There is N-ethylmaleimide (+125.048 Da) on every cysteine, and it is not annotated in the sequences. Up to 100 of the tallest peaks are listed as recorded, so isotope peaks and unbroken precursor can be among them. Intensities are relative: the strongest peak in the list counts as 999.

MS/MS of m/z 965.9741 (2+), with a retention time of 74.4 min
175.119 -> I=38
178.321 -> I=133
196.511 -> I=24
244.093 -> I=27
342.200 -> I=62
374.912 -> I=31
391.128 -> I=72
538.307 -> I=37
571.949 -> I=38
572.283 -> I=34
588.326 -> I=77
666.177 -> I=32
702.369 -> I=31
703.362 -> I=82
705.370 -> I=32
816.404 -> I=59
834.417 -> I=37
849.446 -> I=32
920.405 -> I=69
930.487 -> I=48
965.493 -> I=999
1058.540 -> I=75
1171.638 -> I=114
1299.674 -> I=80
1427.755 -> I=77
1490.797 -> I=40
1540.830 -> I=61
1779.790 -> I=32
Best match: DQM[Oxidation]LQQLQDQVNLWR, 0.99
Molecular formula: C82H131N25O27S; Calculated monoisotopic mass: 1929.9367 Da; Mass error: -1.6 ppm; Bonds covered: 9 of 14; Observed mass: 1929.934 Da; Order not shown by the fragments: D1-Q2, D9-V11, N12-W14
Peak labels:
- 175.119: y(1)
- 588.326: y(4)
- 930.487: y(7)
- 1058.540: y(8)
- 1171.638: y(9)
- 1299.674: y(10)
- 1427.755: y(11)
- 1540.830: y(12)
- 244.093: b(2)
- 391.128: b(3)
- 705.370: y(11)-18(2+)

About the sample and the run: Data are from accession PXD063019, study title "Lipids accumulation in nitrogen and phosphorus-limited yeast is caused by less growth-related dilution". Species listed for the study: Yarrowia lipolytica and Rhodotorula toruloides. Recorded for this sample: strain: IFO0880; material: cells; method: label-free data-dependent acquisition, Orbitrap Fusion Lumos. Proteolysis was carried out with trypsin. MS/MS fragmentation: HCD.